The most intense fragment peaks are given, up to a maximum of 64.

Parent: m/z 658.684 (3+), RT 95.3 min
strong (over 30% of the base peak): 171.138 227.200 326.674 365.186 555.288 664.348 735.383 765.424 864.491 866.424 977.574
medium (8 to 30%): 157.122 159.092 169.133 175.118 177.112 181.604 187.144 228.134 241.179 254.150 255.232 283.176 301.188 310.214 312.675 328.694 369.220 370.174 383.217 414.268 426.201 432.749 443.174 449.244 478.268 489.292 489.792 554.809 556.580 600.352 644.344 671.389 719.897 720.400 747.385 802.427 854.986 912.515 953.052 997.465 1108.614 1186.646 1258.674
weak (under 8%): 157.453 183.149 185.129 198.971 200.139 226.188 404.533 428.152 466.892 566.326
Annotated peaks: 365.186: y3 +M(+15.99)AK, 478.268: y4 +L, 664.348: y5 +W, 735.383: y6 +A, 866.424: y7 +M, 997.465: y8 +M, 283.176: b2 +K(+57.02)P, 555.288: b5 +TGN, 326.674: b6++ +P, 765.424: b7 +L, 383.217: b7++, 864.491: b8 +V, 432.749: b8++, 977.574: b9 +L, 489.292: b9++, 1108.614: b10 +M, 554.809: b10++, 200.139: y2-H2O, 301.188: y3-CH4SO, 414.268: y4-CH4SO, 600.352: y5-CH4SO, 671.389: y6-CH4SO, 802.427: y7-CH4SO, 310.214: internal PLV, 370.174: internal PTGN, 159.092: imm. W, 489.792: b9++ 13C
Suggested sequence: K(+57.02)PTGNPLVLMMAWLM(+15.99)AK
Conf.: 0.40
Runners-up: (+57.02)-KPTGNPLVLMMAWLM(+15.99)AK (prob. 0.20)
Too few site-determining ions to place the modification firmly.

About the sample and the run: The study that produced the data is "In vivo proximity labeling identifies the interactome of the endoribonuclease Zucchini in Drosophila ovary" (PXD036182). Sample origin: Drosophila melanogaster. The sample: material: ovary; genotype: transgenic Zucchini-TurboID; treatment: bait: Zucchini-TurboID; extract: streptavidin-enriched biotinylated peptides. Protein digestion was performed with trypsin. Acquired on Orbitrap Eclipse with HCD.